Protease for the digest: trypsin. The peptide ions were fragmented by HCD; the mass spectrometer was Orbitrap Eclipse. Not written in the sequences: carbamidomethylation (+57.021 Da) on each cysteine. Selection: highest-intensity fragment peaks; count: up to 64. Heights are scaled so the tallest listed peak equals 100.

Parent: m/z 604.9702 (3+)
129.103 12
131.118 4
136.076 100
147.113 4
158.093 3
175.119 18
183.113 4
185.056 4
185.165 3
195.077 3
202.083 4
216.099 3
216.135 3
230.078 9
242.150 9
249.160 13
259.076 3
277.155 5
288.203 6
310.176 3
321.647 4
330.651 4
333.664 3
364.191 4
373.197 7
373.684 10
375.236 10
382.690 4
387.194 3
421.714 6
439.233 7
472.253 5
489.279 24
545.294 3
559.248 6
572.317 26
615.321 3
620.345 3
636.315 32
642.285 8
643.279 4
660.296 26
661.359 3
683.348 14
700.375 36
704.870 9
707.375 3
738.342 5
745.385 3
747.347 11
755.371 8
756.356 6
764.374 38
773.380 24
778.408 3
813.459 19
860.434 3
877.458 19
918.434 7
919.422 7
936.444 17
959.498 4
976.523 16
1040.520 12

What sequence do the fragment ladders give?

Precursor record: m/z 604.9702 | charge 3+ | neutral mass 1811.889 Da.

y series (read from the C-terminus; start 19.018, water plus a proton):
y1 175.119: +156.101 = R
y2 288.203: +113.084 = L/I
y3 375.236: +87.033 = S
y4 489.279: +114.043 = N
y5 636.315: +147.036 = M(+15.99)
y6 764.374: +128.059 = Q
y7 877.458: +113.084 = L/I
y8 1040.520: +163.062 = Y
From the final y ion to the whole peptide (MH+): 772.38 = unidentified residues

Stepping through the b ions from the N-terminus, beginning from a proton (1.007):
b2 230.078: +229.071 = possibly D + N
b(n) 559.248: +329.170 = unidentified residues
b(n) 660.296: +101.048 = T
b(n) 773.380: +113.084 = L/I
b(n) 936.444: +163.064 = Y

These steps get as far as {229.071}{329.170}TLYLQM[+15.9949]NSLR, leaving the gaps open. Any L could be I.

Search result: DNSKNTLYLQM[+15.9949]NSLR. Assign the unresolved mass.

DN weighs 229.070, for the gap of 229.071.
SKN weighs 329.170, for the gap of 329.170.
The whole peptide comes to 1811.884 Da, against 1811.889 measured.

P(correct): 0.99
Ion assignments: imm Y 136.076, y1-NH3+ 158.093, y1+ 175.119, a2+ 202.083, internal NT 216.099, internal SK 216.135, b2+ 230.078, internal LQ 242.150, internal LY-CO 249.160, internal LY 277.155, y2+ 288.203, b6-H2O++ 321.647, b6++ 330.651, y6-H2O++ 373.684, y3+ 375.236, y6++ 382.690, b7++ 387.194, y7++ 439.233, y4-NH3+ 472.253, y4+ 489.279, b5+ 559.248, y5-CH4SO+ 572.317, y5+ 636.315, b6-H2O+ 642.285, b6+ 660.296, y6-CH4SO+ 700.375, a7+ 745.385, y6-NH3+ 747.347, b7-H2O+ 755.371, b7-NH3+ 756.356, y6+ 764.374, b7+ 773.380, y7-CH4SO+ 813.459, y7-NH3+ 860.434, y7+ 877.458, b8-H2O+ 918.434, b8-NH3+ 919.422, b8+ 936.444, y8-CH4SO+ 976.523, y8+ 1040.520